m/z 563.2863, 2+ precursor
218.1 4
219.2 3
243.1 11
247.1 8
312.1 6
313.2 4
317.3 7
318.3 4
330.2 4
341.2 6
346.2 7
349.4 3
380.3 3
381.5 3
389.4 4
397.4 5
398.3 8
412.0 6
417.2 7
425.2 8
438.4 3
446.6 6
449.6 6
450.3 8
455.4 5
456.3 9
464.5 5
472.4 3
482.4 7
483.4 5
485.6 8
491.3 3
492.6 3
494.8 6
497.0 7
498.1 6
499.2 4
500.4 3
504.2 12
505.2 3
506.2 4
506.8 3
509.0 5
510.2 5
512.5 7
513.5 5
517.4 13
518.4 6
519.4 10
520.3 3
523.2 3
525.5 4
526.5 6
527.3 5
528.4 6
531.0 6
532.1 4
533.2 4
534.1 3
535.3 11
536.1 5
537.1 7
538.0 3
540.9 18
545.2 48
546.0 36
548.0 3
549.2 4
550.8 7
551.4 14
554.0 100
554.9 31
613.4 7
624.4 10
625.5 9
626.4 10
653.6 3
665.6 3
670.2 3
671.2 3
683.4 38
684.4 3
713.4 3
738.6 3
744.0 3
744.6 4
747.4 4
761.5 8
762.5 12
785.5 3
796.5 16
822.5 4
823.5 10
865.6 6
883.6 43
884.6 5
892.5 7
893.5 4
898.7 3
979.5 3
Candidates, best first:
1. (cam)-GQSLGAVDGHK (60%)
Neutral mass: 1124.558 Da
Peak identities: parent-18^2 554.0; y9 883.6; y7 683.4; y8 796.5; b2 243.1; y6 626.4; y4 456.3; b4-18 425.2; b3-18 312.1; y3 341.2; y9 M+1 884.6; b3 330.2; b10 979.5; b8 785.5; y7 M+1 684.4

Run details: Source species: Staphylococcus aureus subsp. aureus str. Newman. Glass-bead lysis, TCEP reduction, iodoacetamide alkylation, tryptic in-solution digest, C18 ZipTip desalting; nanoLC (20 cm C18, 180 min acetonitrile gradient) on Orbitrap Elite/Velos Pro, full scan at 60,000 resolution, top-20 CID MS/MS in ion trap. The protein sample was treated with trypsin for digestion. Frag. method: CID. Expect fragment mass errors of up to 0.5 m/z.